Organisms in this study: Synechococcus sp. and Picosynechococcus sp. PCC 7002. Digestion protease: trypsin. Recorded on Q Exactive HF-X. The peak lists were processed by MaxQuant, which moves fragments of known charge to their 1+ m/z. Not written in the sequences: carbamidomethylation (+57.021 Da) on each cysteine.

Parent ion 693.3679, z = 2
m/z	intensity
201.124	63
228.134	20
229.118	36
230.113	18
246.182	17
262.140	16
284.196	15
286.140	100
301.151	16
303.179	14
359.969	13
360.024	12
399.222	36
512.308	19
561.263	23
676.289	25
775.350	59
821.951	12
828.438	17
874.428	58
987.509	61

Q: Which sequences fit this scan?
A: {"DLGLLVVDEEQR": 0.99}

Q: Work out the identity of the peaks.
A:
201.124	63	a2
228.134	20	?
229.118	36	b2
230.113	18	?
246.182	17	?
262.140	16	?
284.196	15	internal LGL
286.140	100	b3
301.151	16	?
303.179	14	y2
359.969	13	?
360.024	12	?
399.222	36	b4
512.308	19	b5
561.263	23	y4
676.289	25	y5
775.350	59	?
821.951	12	?
828.438	17	?
874.428	58	y7
987.509	61	y8

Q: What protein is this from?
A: Transcription-repair-coupling factor (mfd, A0ABT6EVW7, Candidatus Synechococcus), residues 734 to 745.

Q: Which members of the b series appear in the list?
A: b2, b3, b4 and b5.

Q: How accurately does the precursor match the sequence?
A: Theoretical m/z = 693.3672, thus error = +1.0 ppm.

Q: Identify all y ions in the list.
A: y2, y4, y5, y7 and y8.